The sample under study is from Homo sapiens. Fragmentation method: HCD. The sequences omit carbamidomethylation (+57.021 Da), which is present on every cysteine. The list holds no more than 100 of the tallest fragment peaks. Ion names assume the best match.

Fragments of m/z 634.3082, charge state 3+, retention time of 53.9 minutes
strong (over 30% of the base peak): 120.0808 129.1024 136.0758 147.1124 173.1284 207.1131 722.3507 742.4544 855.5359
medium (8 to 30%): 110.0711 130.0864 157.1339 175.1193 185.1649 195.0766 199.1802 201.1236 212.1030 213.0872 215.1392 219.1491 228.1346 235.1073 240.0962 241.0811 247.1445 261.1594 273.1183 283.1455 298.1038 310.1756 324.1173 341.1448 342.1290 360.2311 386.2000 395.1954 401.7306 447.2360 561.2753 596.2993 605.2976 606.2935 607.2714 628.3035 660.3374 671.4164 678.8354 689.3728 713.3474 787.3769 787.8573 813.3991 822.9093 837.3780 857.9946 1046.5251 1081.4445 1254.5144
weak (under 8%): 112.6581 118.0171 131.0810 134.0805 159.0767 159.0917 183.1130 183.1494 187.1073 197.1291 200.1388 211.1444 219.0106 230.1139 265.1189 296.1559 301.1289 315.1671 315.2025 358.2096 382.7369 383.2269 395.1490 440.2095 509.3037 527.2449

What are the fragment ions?
y(1) = 147.11; y(2) = 310.18; y(3) = 447.24; y(4) = 561.28; y(5) = 689.37; y(6)++ = 401.73; y(8) = 1046.53; y(9)++ = 605.30; y(10)++ = 678.84; y(11)++ = 722.35; y(1)-H2O = 129.10; y(1)-NH3 = 130.09; y(9)-H2O++ = 596.30; y(11)-H2O++ = 713.35; y(13)-H2O++ = 813.40; b(2)-H2O = 240.10; b(2)-NH3 = 241.08; b(3)-H2O = 341.14; b(3)-NH3 = 342.13; b(4)-H2O = 440.21; b(5)-H2O = 527.24; b(7)-H2O = 837.38; b(9)-H2O = 1081.44; b(13)-H2O++ = 787.38; b(13)-NH3++ = 787.86; a(2) = 230.11; precursor-H2O+++ = 628.30; int. TV-CO = 173.13; int. TV-H2O = 183.11; int. VS = 187.11; int. TV = 201.12; int. SF-CO = 207.11; int. SF = 235.11; int. HY = 301.13; imm H = 110.07; imm F = 120.08; imm Y = 136.08

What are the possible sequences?
QETVSFYEDLKNHYK
Estimated probability: 99%

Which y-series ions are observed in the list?
y1, y2, y3, y4, y5, y6, y8, y9, y10 and y11.

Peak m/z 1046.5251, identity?
The identity of the m/z 1046.5251 peak is y(8): the last 8 residues (EDLKNHYK), charge 1+.